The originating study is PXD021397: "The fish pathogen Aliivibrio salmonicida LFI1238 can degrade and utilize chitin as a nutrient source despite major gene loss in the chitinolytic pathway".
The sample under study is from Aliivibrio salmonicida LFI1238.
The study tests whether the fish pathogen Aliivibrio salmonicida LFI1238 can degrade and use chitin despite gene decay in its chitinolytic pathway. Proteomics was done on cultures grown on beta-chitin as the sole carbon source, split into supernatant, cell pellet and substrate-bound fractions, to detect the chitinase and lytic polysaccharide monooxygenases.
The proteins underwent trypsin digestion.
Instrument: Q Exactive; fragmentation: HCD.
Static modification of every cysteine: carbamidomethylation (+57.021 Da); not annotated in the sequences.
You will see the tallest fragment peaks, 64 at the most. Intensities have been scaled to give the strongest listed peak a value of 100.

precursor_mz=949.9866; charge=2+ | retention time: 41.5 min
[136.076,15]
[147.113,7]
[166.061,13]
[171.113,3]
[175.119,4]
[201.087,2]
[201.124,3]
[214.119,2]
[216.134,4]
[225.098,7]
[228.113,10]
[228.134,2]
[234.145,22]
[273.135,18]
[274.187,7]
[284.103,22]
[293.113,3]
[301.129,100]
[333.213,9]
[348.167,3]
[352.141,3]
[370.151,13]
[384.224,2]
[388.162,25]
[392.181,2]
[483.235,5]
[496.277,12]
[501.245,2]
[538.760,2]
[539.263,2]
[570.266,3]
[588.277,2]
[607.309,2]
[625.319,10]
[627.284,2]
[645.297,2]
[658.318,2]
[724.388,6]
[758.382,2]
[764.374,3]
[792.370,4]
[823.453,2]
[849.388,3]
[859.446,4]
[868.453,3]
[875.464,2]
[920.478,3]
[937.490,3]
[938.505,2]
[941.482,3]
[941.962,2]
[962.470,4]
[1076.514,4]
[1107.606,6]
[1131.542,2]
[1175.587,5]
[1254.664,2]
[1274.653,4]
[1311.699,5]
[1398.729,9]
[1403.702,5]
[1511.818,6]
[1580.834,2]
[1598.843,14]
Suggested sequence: YHSLSGFGLNVVEYVSK (near certain, 99%)
PTMs: none | Theoretical neutral mass: 1897.9574 Da | Matched intensity: 82% | Cleavages seen: 16 of 16 | Taxon: Aliivibrio salmonicida | Neutral mass: 1897.959 Da | Stretches of unproven order: none
Matched peaks: 147.11 (y_1); 234.15 (y_2); 333.21 (y_3); 496.28 (y_4); 625.32 (y_5); 724.39 (y_6); 823.45 (y_7); 1107.61 (y_10); 1254.66 (y_11); 1311.70 (y_12); 1398.73 (y_13); 1511.82 (y_14); 1598.84 (y_15); 868.45 (y_16++); 301.13 (b_2); 388.16 (b_3); 501.25 (b_4); 588.28 (b_5); 645.30 (b_6); 792.37 (b_7); 849.39 (b_8); 962.47 (b_9); 1076.51 (b_10); 538.76 (b_10++); 1175.59 (b_11); 1274.65 (b_12); 1403.70 (b_13); 216.13 (y_2-H2O); 607.31 (y_5-H2O); 920.48 (y_8-NH3); 1580.83 (y_15-H2O); 859.45 (y_16-H2O++); 370.15 (b_3-H2O); 483.24 (b_4-H2O); 570.27 (b_5-H2O); 627.28 (b_6-H2O); 273.14 (a_2); 764.37 (a_7); 171.11 (int. GL); 201.12 (int. SL); 214.12 (int. NV); 225.10 (int. HS); 228.13 (int. LN); 293.11 (int. EY); 384.22 (int. GLNV); 392.18 (int. VEY); 136.08 (imm(Y)); 539.26 (b_10++ isotope)